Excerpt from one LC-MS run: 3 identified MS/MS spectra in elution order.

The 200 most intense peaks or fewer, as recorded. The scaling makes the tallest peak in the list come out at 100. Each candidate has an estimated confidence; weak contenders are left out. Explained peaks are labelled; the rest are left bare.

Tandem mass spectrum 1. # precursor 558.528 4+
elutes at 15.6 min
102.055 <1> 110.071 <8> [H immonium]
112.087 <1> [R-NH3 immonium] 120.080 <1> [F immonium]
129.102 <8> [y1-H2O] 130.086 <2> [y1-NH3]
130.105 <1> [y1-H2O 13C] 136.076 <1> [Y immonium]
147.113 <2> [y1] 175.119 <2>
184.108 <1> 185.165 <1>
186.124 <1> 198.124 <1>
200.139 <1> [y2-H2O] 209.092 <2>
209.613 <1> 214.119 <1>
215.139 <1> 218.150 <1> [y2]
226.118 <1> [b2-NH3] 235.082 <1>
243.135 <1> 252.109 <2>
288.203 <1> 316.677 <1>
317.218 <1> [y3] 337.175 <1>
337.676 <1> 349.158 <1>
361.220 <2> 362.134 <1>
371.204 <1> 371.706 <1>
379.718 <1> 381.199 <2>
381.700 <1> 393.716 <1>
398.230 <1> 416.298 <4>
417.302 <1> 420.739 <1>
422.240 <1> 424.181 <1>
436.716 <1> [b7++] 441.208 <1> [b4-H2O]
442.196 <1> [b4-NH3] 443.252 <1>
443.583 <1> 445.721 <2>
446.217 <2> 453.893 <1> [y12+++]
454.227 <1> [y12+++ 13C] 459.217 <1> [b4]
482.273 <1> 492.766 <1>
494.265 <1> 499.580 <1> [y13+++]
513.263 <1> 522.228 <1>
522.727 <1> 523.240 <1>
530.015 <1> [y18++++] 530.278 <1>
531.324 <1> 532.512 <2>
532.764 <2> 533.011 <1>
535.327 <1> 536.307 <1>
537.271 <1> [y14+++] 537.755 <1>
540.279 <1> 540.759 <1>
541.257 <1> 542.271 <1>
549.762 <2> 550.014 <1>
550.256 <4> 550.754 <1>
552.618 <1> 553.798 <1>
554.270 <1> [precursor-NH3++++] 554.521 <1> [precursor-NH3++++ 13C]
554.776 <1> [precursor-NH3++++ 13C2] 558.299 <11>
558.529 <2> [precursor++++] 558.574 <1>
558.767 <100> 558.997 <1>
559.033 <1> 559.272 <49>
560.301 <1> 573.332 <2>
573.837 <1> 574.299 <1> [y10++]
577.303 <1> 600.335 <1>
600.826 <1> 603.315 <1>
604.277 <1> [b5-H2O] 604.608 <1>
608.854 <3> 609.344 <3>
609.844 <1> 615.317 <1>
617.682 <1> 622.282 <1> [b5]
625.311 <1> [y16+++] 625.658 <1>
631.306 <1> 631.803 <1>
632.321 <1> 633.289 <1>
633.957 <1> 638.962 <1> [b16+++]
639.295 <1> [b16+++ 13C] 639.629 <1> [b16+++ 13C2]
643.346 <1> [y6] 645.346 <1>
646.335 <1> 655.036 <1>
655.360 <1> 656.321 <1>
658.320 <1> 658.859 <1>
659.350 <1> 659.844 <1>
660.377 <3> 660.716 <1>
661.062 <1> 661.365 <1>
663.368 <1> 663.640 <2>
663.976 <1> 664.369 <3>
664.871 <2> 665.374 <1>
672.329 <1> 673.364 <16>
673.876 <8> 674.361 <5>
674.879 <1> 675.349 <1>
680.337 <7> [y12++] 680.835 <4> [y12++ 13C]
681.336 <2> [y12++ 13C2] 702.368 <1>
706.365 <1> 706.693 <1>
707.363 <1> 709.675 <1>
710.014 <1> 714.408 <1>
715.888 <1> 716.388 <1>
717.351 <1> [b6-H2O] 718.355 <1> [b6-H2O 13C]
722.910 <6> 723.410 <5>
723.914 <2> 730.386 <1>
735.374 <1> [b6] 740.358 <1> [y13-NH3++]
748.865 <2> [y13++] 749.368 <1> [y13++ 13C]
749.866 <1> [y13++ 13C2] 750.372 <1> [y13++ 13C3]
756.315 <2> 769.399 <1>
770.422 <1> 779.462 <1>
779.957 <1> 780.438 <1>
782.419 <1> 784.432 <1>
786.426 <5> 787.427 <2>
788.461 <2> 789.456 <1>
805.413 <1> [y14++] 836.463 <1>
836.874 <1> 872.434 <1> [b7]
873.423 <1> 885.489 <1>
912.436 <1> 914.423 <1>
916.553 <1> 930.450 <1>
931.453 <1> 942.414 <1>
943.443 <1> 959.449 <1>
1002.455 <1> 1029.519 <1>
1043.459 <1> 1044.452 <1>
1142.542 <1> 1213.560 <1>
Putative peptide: NKDTYIHPDNSRFPNDVAK
Chance of being right: 0.99
Modified residues: none
Calculated mass: 2230.0767 Da
Bonds covered: 11 of 18
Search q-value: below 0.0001
Likely interfering peptide: NHPPLNLVEATQKKEDIRK/4 at m/z 558.31, with 252.109: b2 | 416.298: y3 | 446.217: b4 | 531.324: y4 | 786.426: b7 | 788.461: y6 | 885.489: b8 | 916.553: y7

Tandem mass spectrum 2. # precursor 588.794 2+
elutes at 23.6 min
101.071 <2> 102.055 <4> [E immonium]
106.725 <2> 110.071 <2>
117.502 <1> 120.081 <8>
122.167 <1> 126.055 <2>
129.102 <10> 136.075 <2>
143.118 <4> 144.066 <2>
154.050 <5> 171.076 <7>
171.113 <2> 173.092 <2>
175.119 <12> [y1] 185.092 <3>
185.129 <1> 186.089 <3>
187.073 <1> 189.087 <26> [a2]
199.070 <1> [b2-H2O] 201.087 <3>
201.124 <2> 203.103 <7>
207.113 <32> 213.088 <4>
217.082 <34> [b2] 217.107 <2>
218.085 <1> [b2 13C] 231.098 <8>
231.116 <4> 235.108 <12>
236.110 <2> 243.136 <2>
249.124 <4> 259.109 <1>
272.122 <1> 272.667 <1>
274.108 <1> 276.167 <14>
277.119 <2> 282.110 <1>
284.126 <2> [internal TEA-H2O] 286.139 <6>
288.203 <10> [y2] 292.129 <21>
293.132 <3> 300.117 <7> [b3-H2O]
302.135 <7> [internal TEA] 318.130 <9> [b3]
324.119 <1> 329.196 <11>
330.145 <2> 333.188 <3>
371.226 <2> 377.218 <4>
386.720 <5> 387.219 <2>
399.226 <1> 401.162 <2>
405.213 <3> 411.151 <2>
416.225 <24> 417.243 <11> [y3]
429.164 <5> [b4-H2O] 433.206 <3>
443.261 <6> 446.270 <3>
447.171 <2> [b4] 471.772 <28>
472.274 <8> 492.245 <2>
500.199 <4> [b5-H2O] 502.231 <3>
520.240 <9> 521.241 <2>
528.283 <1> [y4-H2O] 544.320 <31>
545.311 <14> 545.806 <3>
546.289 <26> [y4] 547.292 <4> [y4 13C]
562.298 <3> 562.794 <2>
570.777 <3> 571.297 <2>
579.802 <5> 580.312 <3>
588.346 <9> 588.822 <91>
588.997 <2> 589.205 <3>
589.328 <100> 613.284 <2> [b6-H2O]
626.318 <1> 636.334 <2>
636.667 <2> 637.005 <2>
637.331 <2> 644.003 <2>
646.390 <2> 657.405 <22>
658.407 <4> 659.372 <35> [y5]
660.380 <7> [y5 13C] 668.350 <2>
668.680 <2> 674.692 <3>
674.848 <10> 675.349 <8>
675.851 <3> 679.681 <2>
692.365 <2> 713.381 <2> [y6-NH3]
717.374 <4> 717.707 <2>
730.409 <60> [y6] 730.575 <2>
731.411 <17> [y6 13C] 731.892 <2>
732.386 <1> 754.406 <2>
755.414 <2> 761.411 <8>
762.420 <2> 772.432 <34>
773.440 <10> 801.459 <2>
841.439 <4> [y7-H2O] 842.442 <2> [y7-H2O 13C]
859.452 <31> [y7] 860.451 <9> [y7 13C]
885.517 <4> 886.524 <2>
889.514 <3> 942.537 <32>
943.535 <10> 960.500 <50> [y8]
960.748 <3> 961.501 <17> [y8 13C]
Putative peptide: SETEALEELR
Chance of being right: 0.99
Modified residues: none
Calculated mass: 1175.5670 Da
Bonds covered: 8 of 9
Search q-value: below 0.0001
Likely interfering peptide: SFGLDIKSPGR/2 at m/z 588.82, with 235.108: b2 | 292.129: b3 | 405.213: b4 | 416.225: y4 | 520.240: b5 | 544.320: y5 | 657.405: y6 | 772.432: y7 | 885.517: y8 | 942.537: y9

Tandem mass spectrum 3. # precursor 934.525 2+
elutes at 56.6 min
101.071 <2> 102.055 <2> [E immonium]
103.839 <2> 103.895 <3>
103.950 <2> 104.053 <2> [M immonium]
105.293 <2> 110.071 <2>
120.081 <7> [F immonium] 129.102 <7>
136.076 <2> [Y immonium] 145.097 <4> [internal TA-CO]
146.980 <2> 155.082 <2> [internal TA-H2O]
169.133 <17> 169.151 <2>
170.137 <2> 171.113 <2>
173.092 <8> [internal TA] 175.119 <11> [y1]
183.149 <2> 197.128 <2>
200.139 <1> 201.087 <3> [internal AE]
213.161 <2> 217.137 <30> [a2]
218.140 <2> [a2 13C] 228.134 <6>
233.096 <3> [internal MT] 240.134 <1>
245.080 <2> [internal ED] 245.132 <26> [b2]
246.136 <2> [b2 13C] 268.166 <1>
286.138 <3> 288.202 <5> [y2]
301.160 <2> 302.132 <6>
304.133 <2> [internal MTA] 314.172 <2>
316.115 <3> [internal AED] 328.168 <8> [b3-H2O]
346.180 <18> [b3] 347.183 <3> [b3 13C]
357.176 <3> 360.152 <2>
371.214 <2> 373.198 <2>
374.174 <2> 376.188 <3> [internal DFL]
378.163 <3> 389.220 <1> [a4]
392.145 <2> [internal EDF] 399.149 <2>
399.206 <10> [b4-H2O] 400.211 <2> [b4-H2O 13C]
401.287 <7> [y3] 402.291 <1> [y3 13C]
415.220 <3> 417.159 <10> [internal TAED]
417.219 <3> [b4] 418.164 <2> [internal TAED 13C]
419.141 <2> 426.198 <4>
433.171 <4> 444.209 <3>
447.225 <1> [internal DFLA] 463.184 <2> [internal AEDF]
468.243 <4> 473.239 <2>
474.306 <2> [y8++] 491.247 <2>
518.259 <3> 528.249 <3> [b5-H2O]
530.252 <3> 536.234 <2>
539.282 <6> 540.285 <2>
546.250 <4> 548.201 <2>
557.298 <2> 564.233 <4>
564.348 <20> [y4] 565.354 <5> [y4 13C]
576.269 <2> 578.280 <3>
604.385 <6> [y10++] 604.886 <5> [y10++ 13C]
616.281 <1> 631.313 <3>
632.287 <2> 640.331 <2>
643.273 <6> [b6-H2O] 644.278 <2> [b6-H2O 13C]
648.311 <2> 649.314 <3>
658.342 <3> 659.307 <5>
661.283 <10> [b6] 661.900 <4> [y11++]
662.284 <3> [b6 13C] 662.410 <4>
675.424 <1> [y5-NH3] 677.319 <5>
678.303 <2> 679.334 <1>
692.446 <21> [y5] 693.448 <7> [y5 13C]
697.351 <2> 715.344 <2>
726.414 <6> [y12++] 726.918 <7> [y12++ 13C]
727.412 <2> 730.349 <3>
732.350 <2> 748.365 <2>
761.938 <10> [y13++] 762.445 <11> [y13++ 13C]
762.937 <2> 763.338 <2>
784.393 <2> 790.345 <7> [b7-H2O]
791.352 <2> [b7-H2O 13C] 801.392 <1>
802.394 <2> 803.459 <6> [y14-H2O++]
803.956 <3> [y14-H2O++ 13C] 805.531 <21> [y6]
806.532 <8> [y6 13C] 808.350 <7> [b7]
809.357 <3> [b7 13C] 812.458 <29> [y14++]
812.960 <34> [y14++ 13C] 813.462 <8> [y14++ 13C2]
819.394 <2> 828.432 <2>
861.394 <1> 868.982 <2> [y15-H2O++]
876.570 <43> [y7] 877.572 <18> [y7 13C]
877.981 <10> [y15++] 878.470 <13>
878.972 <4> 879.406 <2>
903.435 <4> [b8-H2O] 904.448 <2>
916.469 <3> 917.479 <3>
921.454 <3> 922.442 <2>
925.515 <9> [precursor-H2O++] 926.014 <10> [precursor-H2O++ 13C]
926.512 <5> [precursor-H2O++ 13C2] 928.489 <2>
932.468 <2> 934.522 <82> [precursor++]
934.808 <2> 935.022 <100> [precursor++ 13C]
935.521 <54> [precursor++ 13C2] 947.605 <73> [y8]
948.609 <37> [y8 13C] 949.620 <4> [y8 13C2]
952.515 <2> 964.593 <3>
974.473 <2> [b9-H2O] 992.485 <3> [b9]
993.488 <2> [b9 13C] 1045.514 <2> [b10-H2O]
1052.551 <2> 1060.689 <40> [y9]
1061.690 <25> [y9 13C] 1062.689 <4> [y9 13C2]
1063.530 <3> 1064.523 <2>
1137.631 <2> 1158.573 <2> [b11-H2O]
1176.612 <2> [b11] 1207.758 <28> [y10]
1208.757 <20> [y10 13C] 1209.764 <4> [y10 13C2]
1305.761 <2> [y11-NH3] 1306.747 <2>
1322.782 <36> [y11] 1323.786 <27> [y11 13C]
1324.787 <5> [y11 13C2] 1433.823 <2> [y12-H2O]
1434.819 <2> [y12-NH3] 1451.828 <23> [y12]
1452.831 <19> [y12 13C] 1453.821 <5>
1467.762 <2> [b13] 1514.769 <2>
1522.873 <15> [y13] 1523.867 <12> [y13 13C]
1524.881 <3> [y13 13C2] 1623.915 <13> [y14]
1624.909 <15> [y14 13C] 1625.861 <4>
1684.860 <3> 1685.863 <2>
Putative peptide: LMTAEDFLAALKYLLR
Chance of being right: 0.99
Modified residues: none
Calculated mass: 1867.0277 Da
Bonds covered: 15 of 15
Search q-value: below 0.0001

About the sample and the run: The sample originates from Akkermansia muciniphila ATCC BAA-835. Sample details: strain: MucT (ATCC BAA-835); material: cells; medium: basal medium; treatment: vehicle control; time: 21 h. For digestion, trypsin was used. Instrument and fragmentation method: Orbitrap Exploris 480, HCD.